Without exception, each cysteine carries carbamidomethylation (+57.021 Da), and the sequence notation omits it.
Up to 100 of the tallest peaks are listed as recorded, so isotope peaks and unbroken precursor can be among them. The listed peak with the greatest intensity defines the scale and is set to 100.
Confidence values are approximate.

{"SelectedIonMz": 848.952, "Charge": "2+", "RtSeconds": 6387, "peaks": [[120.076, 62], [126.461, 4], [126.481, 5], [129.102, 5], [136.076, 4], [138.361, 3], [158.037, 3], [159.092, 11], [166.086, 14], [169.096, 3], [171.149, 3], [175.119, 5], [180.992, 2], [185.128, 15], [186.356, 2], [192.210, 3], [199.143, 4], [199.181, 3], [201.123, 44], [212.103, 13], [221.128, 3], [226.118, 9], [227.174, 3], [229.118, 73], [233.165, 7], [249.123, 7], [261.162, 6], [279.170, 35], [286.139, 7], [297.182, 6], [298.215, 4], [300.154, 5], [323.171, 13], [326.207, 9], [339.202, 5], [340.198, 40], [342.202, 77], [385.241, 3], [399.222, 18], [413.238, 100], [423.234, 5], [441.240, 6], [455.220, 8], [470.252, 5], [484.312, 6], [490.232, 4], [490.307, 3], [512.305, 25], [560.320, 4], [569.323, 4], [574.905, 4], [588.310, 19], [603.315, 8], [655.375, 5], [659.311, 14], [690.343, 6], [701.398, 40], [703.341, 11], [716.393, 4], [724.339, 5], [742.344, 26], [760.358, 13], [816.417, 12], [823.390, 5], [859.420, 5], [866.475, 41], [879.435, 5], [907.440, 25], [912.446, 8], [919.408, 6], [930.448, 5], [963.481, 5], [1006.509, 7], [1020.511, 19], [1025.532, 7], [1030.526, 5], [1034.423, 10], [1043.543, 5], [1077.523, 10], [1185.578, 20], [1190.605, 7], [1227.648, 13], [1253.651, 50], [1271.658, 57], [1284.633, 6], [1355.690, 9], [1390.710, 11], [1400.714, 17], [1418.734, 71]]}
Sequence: DIIAVGFDPNKTFIF [0.99]
Modifications: none | Formula: C82H121N17O22 | Calculated monoisotopic mass: 1695.8872 Da | Share of listed intensity explained: 62% | Bonds covered: 11 of 14 | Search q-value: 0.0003 | Peptide ends: one end was not made by the enzyme | Residues whose order the peaks leave open: D1-I2, P9-N10, K11-T12
Peak identities:
166.086 y1
185.128 IA internal
199.181 II-CO internal
201.123 a2
212.103 PN internal
221.128 TF-CO internal
227.174 II internal
229.118 b2
249.123 TF internal
279.170 y2
340.198 PNK internal
342.202 b3
385.241 a4
413.238 b4
484.312 a5
512.305 b5
569.323 b6
588.310 PNKTF internal
655.375 y5
701.398 PNKTFI internal
716.393 b7
866.475 y7
963.481 y8-H2O
1185.578 y10
1253.651 b12-H2O
1271.658 b12
1355.690 y12
1400.714 b13-H2O
1418.734 b13

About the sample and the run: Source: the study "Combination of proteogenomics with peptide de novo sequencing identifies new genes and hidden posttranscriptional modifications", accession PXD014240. Taxonomy: Sordaria macrospora. Sample conditions: strain: R19027 (wild type); genotype: wild type; genome: PRJNA391581; material: mycelium; time: 7 days; medium: BMM liquid medium; method: trypsin digestion, pH 8. Digestion of the proteins employed trypsin.